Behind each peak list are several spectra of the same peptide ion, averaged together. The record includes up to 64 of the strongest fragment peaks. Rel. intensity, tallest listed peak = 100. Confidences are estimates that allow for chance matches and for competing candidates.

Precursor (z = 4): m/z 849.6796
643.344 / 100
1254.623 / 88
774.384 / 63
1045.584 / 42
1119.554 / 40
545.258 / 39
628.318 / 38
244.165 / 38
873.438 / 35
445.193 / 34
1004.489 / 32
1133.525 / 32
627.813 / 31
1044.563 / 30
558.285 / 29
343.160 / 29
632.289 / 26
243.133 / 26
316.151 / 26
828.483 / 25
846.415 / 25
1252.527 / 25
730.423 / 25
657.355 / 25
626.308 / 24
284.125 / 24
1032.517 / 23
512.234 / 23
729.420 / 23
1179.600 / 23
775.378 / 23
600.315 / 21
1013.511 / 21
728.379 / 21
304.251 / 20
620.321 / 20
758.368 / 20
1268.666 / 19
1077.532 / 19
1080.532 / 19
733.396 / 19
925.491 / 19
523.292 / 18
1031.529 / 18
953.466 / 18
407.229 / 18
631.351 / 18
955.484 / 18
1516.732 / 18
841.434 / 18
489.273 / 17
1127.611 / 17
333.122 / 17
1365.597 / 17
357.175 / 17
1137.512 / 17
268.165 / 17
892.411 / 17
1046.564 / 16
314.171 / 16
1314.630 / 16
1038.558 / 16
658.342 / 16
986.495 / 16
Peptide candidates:
- VDVFLTPEN[Deamidated]EVVIN[Deamidated]EINTLPGFTNISMYPK 20%
- VDVFLTPENEVVIN[Deamidated]EIN[Deamidated]TLPGFTNISMYPK 20%
- VDVFLTPEN[Deamidated]EVVINEIN[Deamidated]TLPGFTNISMYPK 20%
- something else 40%
Fragment ions (best match):
643.344 / 100 = none
1254.623 / 88 = y11
774.384 / 63 = none
1045.584 / 42 = none
1119.554 / 40 = none
545.258 / 39 = none
628.318 / 38 = y11^2+i
244.165 / 38 = y2
873.438 / 35 = none
445.193 / 34 = none
1004.489 / 32 = none
1133.525 / 32 = none
627.813 / 31 = y11^2
1044.563 / 30 = none
558.285 / 29 = none
343.160 / 29 = none
632.289 / 26 = none
243.133 / 26 = none
316.151 / 26 = none
828.483 / 25 = none
846.415 / 25 = none
1252.527 / 25 = none
730.423 / 25 = none
657.355 / 25 = b6-18
626.308 / 24 = none
284.125 / 24 = none
1032.517 / 23 = none
512.234 / 23 = none
729.420 / 23 = none
1179.600 / 23 = none
775.378 / 23 = none
600.315 / 21 = none
1013.511 / 21 = none
728.379 / 21 = none
304.251 / 20 = none
620.321 / 20 = none
758.368 / 20 = none
1268.666 / 19 = none
1077.532 / 19 = none
1080.532 / 19 = none
733.396 / 19 = none
925.491 / 19 = none
523.292 / 18 = none
1031.529 / 18 = none
953.466 / 18 = y8
407.229 / 18 = y3
631.351 / 18 = none
955.484 / 18 = none
1516.732 / 18 = none
841.434 / 18 = none
489.273 / 17 = none
1127.611 / 17 = none
333.122 / 17 = none
1365.597 / 17 = none
357.175 / 17 = none
1137.512 / 17 = none
268.165 / 17 = none
892.411 / 17 = none
1046.564 / 16 = none
314.171 / 16 = b3
1314.630 / 16 = none
1038.558 / 16 = none
658.342 / 16 = none
986.495 / 16 = none

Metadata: The sample was taken from Escherichia coli. Precursors were fragmented using HCD.